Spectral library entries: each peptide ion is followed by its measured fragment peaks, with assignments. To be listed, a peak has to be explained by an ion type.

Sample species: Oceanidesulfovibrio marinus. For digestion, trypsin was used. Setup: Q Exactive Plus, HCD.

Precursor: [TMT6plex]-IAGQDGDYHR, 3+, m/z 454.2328
peak 175.119 / 999 = y1+
peak 471.312 / 543 = b3+
peak 414.291 / 485 = b2+
peak 343.254 / 450 = b1+
peak 475.240 / 388 = y3+
peak 238.124 / 320 = y3++
peak 312.177 / 304 = y2+
peak 136.076 / 298 = imm(Y)
peak 647.289 / 290 = y5+
peak 230.170 / 254 = intact tag
peak 762.316 / 239 = y6+
peak 110.072 / 211 = imm(H)
peak 324.148 / 192 = y5++
peak 599.371 / 166 = b4+
peak 315.259 / 158 = a1+
peak 158.092 / 157 = y1-NH3+
peak 101.071 / 149 = imm(Q)
peak 590.267 / 134 = y4+
peak 437.178 / 89 = y7-NH3++
peak 112.087 / 87 = imm(R-NH3)
peak 295.637 / 79 = y4++
peak 714.398 / 64 = b5+
peak 156.592 / 64 = y2++
Est. probability: 99%

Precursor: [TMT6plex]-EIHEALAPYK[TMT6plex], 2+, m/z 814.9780
peak 636.391 / 999 = y3+
peak 230.170 / 756 = intact tag
peak 359.212 / 493 = b1+
peak 472.296 / 481 = b2+
peak 707.428 / 438 = y4+
peak 376.275 / 431 = y1+
peak 993.556 / 429 = b7+
peak 738.398 / 344 = b4+
peak 922.520 / 320 = b6+
peak 809.434 / 319 = b5+
peak 609.355 / 263 = b3+
peak 891.550 / 234 = y6+
peak 1157.648 / 204 = y8+
peak 136.076 / 175 = imm(Y)
peak 820.510 / 151 = y5+
peak 1020.590 / 144 = y7+
peak 444.301 / 132 = a2+
peak 805.967 / 89 = p-H2O++
peak 331.217 / 73 = a1+
peak 579.330 / 65 = y8++
peak 1270.723 / 64 = y9+
peak 539.338 / 61 = y2+
peak 581.362 / 53 = a3+
Est. probability: 99%